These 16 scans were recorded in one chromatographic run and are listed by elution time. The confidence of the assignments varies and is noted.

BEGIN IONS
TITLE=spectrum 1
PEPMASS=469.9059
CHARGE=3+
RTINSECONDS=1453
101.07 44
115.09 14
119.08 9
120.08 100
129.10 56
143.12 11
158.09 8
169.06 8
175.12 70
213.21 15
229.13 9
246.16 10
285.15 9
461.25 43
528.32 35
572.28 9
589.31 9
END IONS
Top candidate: VGQQSAFTQGSAAR [highly likely]
Molecular formula: C58H94N20O21
Calculated monoisotopic mass: 1406.6902 Da
Mass error: +4.0 ppm
What each peak is:
immonium Q: 101.07
immonium F: 120.08
a2: 129.10
y1-NH3: 158.09
y1: 175.12
y2-NH3: 229.13
y2: 246.16
b3: 285.15
y5: 461.25
y6-NH3: 572.28
y6: 589.31

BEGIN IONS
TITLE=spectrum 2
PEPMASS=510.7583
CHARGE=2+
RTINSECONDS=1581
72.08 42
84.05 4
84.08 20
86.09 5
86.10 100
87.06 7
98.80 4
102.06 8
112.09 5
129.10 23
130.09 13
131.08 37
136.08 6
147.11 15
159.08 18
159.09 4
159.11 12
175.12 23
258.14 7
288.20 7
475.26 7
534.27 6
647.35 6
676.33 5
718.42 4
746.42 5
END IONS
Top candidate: SASVNSAAWK [highly likely]
Molecular formula: C44H69N13O15
Calculated monoisotopic mass: 1019.5036 Da
Mass error: -1.5 ppm
What each peak is:
immonium V: 72.08
immonium K-NH3: 84.08
immonium N: 87.06
y1-H2O: 129.10
y1-NH3: 130.09
a2: 131.08
y1: 147.11
b2: 159.08
immonium W: 159.09
internal-ASV: 258.14
y4: 475.26
y6: 676.33

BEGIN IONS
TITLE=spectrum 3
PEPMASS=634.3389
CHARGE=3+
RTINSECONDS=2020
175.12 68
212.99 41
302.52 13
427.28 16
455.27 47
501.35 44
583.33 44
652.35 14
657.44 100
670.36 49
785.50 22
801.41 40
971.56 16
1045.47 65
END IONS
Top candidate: RGQIQSMEDAQGVKVVR [almost certain]
Molecular formula: C78H137N27O26S
Calculated monoisotopic mass: 1899.9949 Da
Mass error: -0.0 ppm
What each peak is:
y1: 175.12
a4: 427.28
b4: 455.27
y4: 501.35
b5: 583.33
b6-H2O: 652.35
y6: 657.44
b6: 670.36
y7: 785.50
b7: 801.41
y9: 971.56
b9: 1045.47

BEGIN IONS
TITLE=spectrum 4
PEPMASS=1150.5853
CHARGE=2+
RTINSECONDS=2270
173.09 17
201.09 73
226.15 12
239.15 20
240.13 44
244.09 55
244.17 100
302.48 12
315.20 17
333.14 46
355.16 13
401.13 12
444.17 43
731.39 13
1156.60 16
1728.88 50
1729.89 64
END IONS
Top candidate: AEDQKPTTTATPAASVSETVAPK [highly likely]
Molecular formula: C97H162N26O38
Calculated monoisotopic mass: 2299.1543 Da
Mass error: +0.7 ppm
What each peak is:
a2: 173.09
b2: 201.09
y2-H2O: 226.15
internal-PAA: 240.13
internal-DQ: 244.09
y2: 244.17
y3: 315.20
b4: 444.17
y7: 731.39
y12: 1156.60
y18: 1728.88
y18 iso1: 1729.89

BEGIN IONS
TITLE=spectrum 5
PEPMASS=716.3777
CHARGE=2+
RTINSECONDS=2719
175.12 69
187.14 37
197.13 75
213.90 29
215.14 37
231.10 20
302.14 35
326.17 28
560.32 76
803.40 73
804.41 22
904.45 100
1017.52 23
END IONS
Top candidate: LTEALTGADAGAVSR [highly likely]
Molecular formula: C59H102N18O23
Calculated monoisotopic mass: 1430.7365 Da
Mass error: +3.0 ppm
What each peak is:
y1: 175.12
a2: 187.14
b2-H2O: 197.13
b2: 215.14
internal-TE: 231.10
internal-TEA: 302.14
b3-H2O: 326.17
y6: 560.32
y9: 803.40
y10: 904.45
y11: 1017.52

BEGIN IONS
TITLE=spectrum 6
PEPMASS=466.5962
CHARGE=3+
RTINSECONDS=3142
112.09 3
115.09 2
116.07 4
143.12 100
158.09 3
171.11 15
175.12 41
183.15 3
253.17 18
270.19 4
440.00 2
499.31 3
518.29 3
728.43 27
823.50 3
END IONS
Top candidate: AVDDLRPITIER [highly likely]
Molecular formula: C60H104N18O20
Calculated monoisotopic mass: 1396.7674 Da
Mass error: -0.5 ppm
What each peak is:
immonium R-NH3: 112.09
a2: 143.12
y1-NH3: 158.09
b2: 171.11
y1: 175.12
internal-LR: 270.19
y8^2: 499.31
y4: 518.29
y6: 728.43

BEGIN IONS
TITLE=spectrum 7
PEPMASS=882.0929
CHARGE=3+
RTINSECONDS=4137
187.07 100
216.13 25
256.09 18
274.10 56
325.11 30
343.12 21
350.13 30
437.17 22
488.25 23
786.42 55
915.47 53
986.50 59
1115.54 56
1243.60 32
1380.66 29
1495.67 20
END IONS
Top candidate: ADSSFDIVSKVDHQEAENALNQAR [highly likely]
Molecular formula: C110H174N34O42
Calculated monoisotopic mass: 2643.2525 Da
Mass error: +1.7 ppm
Protein match: YajQ family cyclic di-GMP-binding protein (NMQ05_14680, A0ACD4B4C5)
What each peak is:
b2: 187.07
internal-SK: 216.13
b3-H2O: 256.09
b3: 274.10
b4-H2O: 343.12
internal-SFD: 350.13
internal-DSSF: 437.17
y4: 488.25
y7: 786.42
y8: 915.47
y9: 986.50
y10: 1115.54
y11: 1243.60
y12: 1380.66
y13: 1495.67

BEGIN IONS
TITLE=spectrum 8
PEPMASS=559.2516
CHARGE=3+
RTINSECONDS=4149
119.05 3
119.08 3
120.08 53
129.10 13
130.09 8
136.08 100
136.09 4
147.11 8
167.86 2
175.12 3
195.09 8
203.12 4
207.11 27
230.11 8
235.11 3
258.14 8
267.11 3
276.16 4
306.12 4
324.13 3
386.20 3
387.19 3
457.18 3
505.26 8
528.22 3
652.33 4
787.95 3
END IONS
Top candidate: AYGEHGFDFFTQEK [highly likely]
Molecular formula: C78H102N18O24
Calculated monoisotopic mass: 1674.7314 Da
Mass error: +0.9 ppm
What each peak is:
immonium F: 120.08
y1-H2O: 129.10
y1-NH3: 130.09
immonium Y: 136.08
y1: 147.11
internal-HG: 195.09
a2: 207.11
internal-TQ: 230.11
b2: 235.11
y2-H2O: 258.14
internal-EH: 267.11
y2: 276.16
internal-GEH-H2O: 306.12
internal-GEH: 324.13
y3-H2O: 386.20
y3-NH3: 387.19
internal-HGFD: 457.18
y4: 505.26
y5: 652.33

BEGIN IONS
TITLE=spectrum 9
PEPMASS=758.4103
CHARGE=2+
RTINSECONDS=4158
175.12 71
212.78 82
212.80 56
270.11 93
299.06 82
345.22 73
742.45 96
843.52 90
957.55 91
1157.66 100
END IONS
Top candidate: ASEASLNTGLQVLGR [highly likely]
Molecular formula: C63H110N20O23
Calculated monoisotopic mass: 1514.8053 Da
Mass error: +0.5 ppm
What each peak is:
y1: 175.12
b3-H2O: 270.11
y3: 345.22
y7: 742.45
y8: 843.52
y9: 957.55
y11: 1157.66

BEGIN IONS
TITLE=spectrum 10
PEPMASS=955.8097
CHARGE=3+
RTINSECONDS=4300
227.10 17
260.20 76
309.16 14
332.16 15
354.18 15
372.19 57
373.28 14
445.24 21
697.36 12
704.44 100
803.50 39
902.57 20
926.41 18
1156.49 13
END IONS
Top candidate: KGGEPEVNDTETYDNGEKVVPSFLLK [highly likely]
Molecular formula: C126H197N31O45
Calculated monoisotopic mass: 2864.4080 Da
Mass error: -0.2 ppm
What each peak is:
internal-EP: 227.10
y2: 260.20
internal-PSF: 332.16
b4-H2O: 354.18
b4: 372.19
y3: 373.28
internal-PSFL: 445.24
b7: 697.36
y6: 704.44
y7: 803.50
y8: 902.57
b9: 926.41

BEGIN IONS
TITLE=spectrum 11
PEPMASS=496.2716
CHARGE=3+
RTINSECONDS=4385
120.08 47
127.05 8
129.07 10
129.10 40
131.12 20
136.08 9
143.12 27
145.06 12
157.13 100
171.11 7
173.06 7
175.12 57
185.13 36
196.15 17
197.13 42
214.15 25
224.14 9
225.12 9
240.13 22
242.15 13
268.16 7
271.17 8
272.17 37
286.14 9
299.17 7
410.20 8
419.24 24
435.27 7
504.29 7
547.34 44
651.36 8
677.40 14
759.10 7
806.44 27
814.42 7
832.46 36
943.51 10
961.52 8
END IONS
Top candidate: DGLQIQGLDKFPR [almost certain]
Molecular formula: C66H107N19O20
Calculated monoisotopic mass: 1485.7940 Da
Mass error: -0.7 ppm
What each peak is:
immonium F: 120.08
a2: 145.06
b2: 173.06
y1: 175.12
y2: 272.17
b3: 286.14
internal-GLQ: 299.17
y3: 419.24
y4: 547.34
y12-H2O^2: 677.40
y7: 832.46
y8-NH3: 943.51

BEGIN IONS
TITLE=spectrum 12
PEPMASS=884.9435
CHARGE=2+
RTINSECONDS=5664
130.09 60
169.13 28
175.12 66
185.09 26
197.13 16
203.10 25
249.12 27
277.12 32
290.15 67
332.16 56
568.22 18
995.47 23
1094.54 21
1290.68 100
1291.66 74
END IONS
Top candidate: TTFEPVVSNLLYDDR [highly likely]
Molecular formula: C79H121N19O27
Calculated monoisotopic mass: 1767.8679 Da
Mass error: +2.6 ppm
What each peak is:
internal-PV-CO: 169.13
y1: 175.12
b2-H2O: 185.09
internal-PV: 197.13
b2: 203.10
internal-TF: 249.12
internal-FE: 277.12
y2: 290.15
b3-H2O: 332.16
y8: 995.47
y9: 1094.54
y11: 1290.68

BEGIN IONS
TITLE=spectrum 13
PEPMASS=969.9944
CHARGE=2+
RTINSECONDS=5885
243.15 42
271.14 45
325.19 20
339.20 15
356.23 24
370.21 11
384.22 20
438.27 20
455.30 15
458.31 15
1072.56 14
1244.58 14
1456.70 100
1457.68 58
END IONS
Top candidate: GGGVLVPDGDEDALADALVR [highly likely]
Molecular formula: C82H135N23O31
Calculated monoisotopic mass: 1937.9694 Da
Mass error: +2.5 ppm
What each peak is:
a4: 243.15
b4: 271.14
a5: 356.23
b5: 384.22
y4: 458.31
y10: 1072.56
y14: 1456.70

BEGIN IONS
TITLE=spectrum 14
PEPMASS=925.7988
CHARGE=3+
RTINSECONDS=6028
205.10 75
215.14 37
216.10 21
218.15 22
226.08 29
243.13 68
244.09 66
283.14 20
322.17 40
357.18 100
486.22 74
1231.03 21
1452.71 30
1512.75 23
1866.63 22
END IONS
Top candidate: IENEIQPINARPHPFEYELYFGV [about even]
What each peak is:
internal-FG: 205.10
a2: 215.14
internal-EN-CO: 216.10
internal-EN-H2O: 226.08
b2: 243.13
internal-EN: 244.09
y3: 322.17
b3: 357.18
b4: 486.22

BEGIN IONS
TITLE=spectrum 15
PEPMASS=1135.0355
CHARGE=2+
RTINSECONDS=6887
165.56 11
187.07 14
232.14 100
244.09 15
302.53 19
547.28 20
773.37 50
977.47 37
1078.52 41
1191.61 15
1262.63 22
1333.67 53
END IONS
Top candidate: DAGYDVTDVAAITGFPESLDGR [highly likely]
Molecular formula: C98H149N25O37
Calculated monoisotopic mass: 2268.0546 Da
Mass error: +0.8 ppm
What each peak is:
b2: 187.07
y2: 232.14
b3: 244.09
y5: 547.28
y7: 773.37
y9: 977.47
y10: 1078.52
y11: 1191.61
y12: 1262.63
y13: 1333.67

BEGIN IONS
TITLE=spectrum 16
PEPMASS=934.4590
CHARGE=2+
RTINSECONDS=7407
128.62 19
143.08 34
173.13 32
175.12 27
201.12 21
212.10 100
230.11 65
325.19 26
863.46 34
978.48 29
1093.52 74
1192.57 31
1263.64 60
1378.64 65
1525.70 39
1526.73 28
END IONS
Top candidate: AASLFDAVDDFEVEALR [almost certain]
Molecular formula: C83H126N20O29
Calculated monoisotopic mass: 1866.9000 Da
Mass error: +1.9 ppm
What each peak is:
b2: 143.08
internal-SL-CO: 173.13
y1: 175.12
internal-SL: 201.12
b3-H2O: 212.10
b3: 230.11
b4-H2O: 325.19
y7: 863.46
y8: 978.48
y9: 1093.52
y10: 1192.57
y11: 1263.64
y12: 1378.64
y13: 1525.70

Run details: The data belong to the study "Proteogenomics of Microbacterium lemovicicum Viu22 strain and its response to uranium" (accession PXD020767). The sample analysed here came from Microbacterium sp. LEw-1055. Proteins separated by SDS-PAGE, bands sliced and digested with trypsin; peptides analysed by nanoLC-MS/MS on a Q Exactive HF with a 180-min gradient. Sample details: strain: Viu22. Protease used: trypsin. The mass spectrometer used for acquisition was Q Exactive HF.